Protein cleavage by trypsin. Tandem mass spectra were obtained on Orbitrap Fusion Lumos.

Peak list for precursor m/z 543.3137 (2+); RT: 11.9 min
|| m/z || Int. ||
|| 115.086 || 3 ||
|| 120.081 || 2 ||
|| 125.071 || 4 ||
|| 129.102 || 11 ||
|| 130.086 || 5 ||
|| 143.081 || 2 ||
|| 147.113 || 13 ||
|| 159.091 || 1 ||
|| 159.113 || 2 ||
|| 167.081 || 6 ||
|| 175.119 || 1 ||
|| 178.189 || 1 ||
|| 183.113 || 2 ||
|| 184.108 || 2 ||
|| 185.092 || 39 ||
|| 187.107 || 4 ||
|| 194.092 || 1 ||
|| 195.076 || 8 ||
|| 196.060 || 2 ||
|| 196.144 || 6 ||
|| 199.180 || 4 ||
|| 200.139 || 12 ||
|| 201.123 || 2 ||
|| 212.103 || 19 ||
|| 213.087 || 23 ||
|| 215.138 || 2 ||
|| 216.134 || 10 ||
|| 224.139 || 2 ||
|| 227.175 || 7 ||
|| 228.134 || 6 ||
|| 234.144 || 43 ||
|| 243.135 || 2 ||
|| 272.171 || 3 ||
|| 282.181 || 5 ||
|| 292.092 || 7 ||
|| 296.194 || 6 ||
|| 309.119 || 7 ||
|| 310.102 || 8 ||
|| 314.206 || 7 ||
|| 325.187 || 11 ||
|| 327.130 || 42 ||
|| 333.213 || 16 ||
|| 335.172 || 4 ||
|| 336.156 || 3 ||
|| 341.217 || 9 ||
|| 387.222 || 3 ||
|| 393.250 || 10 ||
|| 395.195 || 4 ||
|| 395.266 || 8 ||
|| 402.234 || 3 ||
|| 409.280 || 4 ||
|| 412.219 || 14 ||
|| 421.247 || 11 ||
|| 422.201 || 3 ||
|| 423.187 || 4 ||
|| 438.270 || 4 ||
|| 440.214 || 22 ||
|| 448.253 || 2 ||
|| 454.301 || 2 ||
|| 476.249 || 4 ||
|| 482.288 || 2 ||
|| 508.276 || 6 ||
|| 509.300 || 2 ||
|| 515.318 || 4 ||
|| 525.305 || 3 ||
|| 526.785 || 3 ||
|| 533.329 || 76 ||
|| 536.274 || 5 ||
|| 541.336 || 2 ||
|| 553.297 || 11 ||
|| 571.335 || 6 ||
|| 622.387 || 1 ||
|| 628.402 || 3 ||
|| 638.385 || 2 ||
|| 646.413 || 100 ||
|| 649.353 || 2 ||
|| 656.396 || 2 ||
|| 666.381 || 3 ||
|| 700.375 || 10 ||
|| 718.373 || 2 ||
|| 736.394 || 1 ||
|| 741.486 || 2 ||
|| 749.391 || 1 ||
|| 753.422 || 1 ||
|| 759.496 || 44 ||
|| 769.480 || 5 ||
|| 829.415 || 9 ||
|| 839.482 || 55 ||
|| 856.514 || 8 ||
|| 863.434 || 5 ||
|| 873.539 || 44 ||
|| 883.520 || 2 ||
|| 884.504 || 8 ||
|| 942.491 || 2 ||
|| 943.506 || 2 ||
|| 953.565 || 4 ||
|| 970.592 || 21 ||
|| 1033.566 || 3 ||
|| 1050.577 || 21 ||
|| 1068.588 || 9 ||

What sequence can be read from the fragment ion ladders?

Precursor (2+) at m/z 543.3137: neutral mass 1084.613 Da.

From a start of water plus a proton (19.018), the y ions read from the C-terminal end:
y1 147.113: +128.095 = K
y2 234.144: +87.031 = S
y3 333.213: +99.069 = V
y5 533.329: +200.116 = tentatively L/I + S, or T + V, order unknown
y6 646.413: +113.084 = L/I
y7 759.496: +113.083 = L/I
y8 873.539: +114.043 = N
y9 970.592: +97.053 = P
Last y -> MH+ (whole peptide): 115.03 = D

b-ion series, N-terminus onward, starting at 1.007 (a proton):
b2 213.087: +212.080 = tentatively D + P, order unknown
b3 327.130: +114.043 = N
b4 440.214: +113.084 = L/I
b5 553.297: +113.083 = L/I
b6 666.381: +113.084 = L/I

The complement of y 333.213 lies 87.03 from b 666.381: S

Calculated mass 1084.613 Da; matched peptide DPNLLLSVSK. The masses do not tell L from I, so that choice is not read from the ladders.

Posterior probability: 99%
Annotation:
129.102: y_1-H2O
130.086: y_1-NH3
147.113: y_1
159.113: internal SV-CO
183.113: internal LS-H2O
184.108: internal PN-CO
185.092: a_2
187.107: internal SV
195.076: b_2-H2O
199.180: internal LL-CO
200.139: internal NL-CO
201.123: internal LS
212.103: internal PN
213.087: b_2
216.134: y_2-H2O
227.175: internal LL
228.134: internal NL
234.144: y_2
296.194: internal LLS-H2O
309.119: b_3-H2O
310.102: b_3-NH3
314.206: internal LLS
325.187: internal PNL
327.130: b_3
333.213: y_3
341.217: internal NLL
387.222: internal LSVS
402.234: y_4-H2O
412.219: a_4
422.201: b_4-H2O
423.187: b_4-NH3
438.270: internal PNLL
440.214: b_4
454.301: internal NLLL
515.318: y_5-H2O
525.305: a_5
533.329: y_5
536.274: b_5-NH3
553.297: b_5
628.402: y_6-H2O
638.385: a_6
646.413: y_6
649.353: b_6-NH3
666.381: b_6
736.394: b_7-NH3
741.486: y_7-H2O
759.496: y_7
856.514: y_8-NH3
873.539: y_8
953.565: y_9-NH3
970.592: y_9